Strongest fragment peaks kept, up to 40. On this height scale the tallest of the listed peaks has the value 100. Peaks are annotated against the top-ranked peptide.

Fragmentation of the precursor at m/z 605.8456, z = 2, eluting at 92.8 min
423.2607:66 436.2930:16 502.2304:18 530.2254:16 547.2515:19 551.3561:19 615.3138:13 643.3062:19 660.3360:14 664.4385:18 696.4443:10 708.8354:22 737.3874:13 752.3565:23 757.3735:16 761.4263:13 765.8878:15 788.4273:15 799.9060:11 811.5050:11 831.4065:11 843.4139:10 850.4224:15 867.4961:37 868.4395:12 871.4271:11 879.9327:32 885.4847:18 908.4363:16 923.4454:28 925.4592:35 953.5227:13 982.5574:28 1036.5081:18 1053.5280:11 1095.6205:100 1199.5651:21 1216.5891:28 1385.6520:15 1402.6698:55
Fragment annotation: 423.2607 -> y4, 436.2930 -> LKPP internal, 530.2254 -> b5-NH3, 547.2515 -> b5, 551.3561 -> y5, 643.3062 -> b6-NH3, 660.3360 -> b6, 664.4385 -> y6, 788.4273 -> b7, 811.5050 -> y7, 885.4847 -> b8, 1095.6205 -> b10
ID: LDGNFLKPPIP
Reliability: very strong
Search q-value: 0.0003; Taxon: Mus musculus; Neutral mass: 1209.677 Da; Peptide ends: one end was not made by the enzyme; Order not shown by the fragments: L1-N4, P9-I10

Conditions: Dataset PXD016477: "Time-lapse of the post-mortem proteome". Organism: Mus musculus. Experimental condition: strain: CBB6F1; material: mandible (dentary); genotype: wild type; treatment: post-mortem at 21 °C; time: 24 h post-mortem. The peptides come from proteins digested with trypsin. MS/MS acquired on Q Exactive.